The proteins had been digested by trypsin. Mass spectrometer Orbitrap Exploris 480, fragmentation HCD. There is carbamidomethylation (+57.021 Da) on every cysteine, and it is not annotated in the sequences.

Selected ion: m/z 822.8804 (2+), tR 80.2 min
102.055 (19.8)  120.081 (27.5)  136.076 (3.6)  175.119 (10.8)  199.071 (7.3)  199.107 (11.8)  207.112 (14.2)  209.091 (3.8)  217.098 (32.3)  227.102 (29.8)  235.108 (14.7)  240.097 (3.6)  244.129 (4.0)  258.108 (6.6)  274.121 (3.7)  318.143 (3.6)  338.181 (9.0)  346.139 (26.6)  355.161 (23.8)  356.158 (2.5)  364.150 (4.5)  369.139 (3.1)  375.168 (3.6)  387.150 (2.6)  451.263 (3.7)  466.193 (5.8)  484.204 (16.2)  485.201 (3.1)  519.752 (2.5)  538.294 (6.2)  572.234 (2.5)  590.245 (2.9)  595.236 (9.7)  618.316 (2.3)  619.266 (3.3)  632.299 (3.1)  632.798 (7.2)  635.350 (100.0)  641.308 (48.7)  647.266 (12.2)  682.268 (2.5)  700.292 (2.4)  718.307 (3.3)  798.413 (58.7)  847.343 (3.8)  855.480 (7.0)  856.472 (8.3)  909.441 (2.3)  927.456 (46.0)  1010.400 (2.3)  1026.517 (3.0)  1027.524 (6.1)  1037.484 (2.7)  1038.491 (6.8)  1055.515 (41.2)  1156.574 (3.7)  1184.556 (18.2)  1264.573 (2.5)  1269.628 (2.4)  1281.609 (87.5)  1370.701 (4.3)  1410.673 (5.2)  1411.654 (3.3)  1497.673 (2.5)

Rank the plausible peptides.
FSEPEQEYPSLYR
ID confidence: very strong
Other candidates: none in contention

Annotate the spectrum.
175.12 -> y1 | 338.18 -> y2 | 451.26 -> y3 | 538.29 -> y4 | 635.35 -> y5 | 798.41 -> y6 | 927.46 -> y7 | 1055.52 -> y8 | 1184.56 -> y9 | 1281.61 -> y10 | 641.31 -> y10 2+ | 1497.67 -> y12 | 235.11 -> b2 | 364.15 -> b3 | 590.25 -> b5 | 718.31 -> b6 | 847.34 -> b7 | 1010.40 -> b8 | 618.32 -> y5-NH3 | 909.44 -> y7-H2O | 1038.49 -> y8-NH3 | 519.75 -> y8-NH3 2+ | 1264.57 -> y10-NH3 | 632.30 -> y10-H2O 2+ | 632.80 -> y10-NH3 2+ | 217.10 -> b2-H2O | 346.14 -> b3-H2O | 572.23 -> b5-H2O | 700.29 -> b6-H2O | 207.11 -> a2 | 199.11 -> internal EP-CO | 209.09 -> internal EP-H2O | 227.10 -> internal EP | 240.10 -> internal EQ-H2O | 258.11 -> internal EQ | 355.16 -> internal PEQ | 369.14 -> internal EQE-H2O | 387.15 -> internal EQE | 484.20 -> internal EPEQ | 647.27 -> internal PEQEY | 102.06 -> immonium E | 120.08 -> immonium F | 136.08 -> immonium Y

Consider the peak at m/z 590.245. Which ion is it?
m/z 590.245 = b5; the first 5 residues (FSEPE), charge 1+.

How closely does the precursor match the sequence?
The m/z calculates to 822.8807, so the error is -0.3 ppm.

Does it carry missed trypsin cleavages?
There are none.